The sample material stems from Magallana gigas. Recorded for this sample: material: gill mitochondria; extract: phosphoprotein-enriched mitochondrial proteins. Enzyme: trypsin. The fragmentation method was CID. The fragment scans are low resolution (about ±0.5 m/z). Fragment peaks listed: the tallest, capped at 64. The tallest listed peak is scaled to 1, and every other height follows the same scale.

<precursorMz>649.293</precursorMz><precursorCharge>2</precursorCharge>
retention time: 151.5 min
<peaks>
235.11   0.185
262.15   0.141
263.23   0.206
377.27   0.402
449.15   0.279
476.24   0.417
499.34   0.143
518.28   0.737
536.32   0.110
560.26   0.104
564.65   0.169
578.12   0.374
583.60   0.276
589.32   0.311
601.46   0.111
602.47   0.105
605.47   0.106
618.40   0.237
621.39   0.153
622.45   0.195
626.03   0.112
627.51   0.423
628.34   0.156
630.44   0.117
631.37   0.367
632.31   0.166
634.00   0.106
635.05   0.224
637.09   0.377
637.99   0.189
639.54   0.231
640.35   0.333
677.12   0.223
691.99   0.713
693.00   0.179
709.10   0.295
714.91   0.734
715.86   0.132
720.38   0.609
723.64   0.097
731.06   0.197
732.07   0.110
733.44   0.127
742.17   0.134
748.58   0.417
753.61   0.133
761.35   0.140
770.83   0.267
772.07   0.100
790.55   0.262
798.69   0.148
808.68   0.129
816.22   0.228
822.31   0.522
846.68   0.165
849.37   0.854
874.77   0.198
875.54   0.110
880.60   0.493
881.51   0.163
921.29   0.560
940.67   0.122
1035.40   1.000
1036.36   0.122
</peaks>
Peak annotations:
mz,ion
262.15,y2
377.27,y3
476.24,y4
589.32,y5
720.38,y6
849.37,y7
1035.40,y8
518.28,y8 2+
263.23,b2
449.15,b3
578.12,b4
709.10,b5
822.31,b6
921.29,b7
560.26,b4-H2O
235.11,a2
640.35,prec-H2O 2+
Proposed peptide: DFWEMIVDDK
Certainty: confident
Formula: C59H84N12O19S; Monoisotopic mass: 1296.5696 Da; Bonds covered: 7 of 9; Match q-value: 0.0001; Observed mass: 1296.571 Da